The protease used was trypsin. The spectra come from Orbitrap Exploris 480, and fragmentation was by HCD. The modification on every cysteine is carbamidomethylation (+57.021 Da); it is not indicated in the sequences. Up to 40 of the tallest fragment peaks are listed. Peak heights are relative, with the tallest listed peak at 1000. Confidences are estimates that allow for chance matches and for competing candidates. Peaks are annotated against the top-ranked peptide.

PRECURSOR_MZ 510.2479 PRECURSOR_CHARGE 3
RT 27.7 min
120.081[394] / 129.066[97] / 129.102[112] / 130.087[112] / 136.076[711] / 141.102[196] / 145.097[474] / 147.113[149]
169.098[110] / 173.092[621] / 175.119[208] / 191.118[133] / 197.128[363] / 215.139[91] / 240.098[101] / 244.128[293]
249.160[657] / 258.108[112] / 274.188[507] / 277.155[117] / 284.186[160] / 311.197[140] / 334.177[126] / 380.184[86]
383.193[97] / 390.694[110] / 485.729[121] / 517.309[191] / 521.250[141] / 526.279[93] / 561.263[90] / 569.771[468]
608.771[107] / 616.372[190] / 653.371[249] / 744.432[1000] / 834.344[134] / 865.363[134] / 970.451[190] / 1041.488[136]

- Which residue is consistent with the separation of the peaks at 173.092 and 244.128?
  Gap of 71.036 observed, consistent with residue mass 71.037 for alanine (A).

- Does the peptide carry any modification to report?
  No, there is none to report.

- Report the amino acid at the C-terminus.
  Arginine, symbol R.

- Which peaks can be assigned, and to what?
    175.119 y1 +R
  274.188 y2 +V
  526.279 y4 +HD
  970.451 y8
  485.729 y8++
  1041.488 y9 +A
  521.250 y9++
  569.771 y10++ +P
  173.092 b2 +TA
  244.128 b3 +A
  561.263 y10-NH3++
  145.097 a2
  120.081 imm F

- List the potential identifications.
  TAAFPAGNSWHDVR
ID confidence: firm, 99%

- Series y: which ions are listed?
  y1, y2, y4, y8, y9 and y10.

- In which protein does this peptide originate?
  Aminopeptidase (iap, A0A9Q6ZKE4, Escherichia coli), residues 295 to 308.